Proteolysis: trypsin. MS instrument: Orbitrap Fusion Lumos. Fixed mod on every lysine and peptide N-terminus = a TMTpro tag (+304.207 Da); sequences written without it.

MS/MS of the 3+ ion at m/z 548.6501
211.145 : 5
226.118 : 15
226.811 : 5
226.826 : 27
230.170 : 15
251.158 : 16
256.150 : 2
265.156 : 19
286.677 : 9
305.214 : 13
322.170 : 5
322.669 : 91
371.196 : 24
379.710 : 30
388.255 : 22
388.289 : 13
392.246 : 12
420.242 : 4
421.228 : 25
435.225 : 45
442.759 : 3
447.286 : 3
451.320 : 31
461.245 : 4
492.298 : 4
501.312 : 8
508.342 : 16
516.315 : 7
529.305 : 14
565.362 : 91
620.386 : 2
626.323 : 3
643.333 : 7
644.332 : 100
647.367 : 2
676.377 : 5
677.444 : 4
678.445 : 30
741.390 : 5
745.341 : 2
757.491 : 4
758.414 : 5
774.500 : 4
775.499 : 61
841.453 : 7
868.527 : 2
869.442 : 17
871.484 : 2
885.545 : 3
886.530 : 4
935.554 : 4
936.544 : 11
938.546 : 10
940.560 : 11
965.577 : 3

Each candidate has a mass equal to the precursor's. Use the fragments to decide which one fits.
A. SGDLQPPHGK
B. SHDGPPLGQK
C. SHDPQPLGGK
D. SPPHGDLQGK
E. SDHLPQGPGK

C; SHDPQPLGGK.

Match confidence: 99%
Peak labels:
211.15: internal PL
226.12: internal PQ
256.15: b2-H2O++
265.16: b2++
305.21: cleaved tag
322.67: b3++
371.20: b4++
388.26: y5++
392.25: b1
435.23: b5++
451.32: y1
492.30: y7-NH3++
501.31: a2
508.34: y2
529.31: b2
565.36: y3
626.32: b3-H2O
644.33: b3
678.45: y4
741.39: b4
775.50: y5
841.45: a5
869.44: b5
886.53: y6-NH3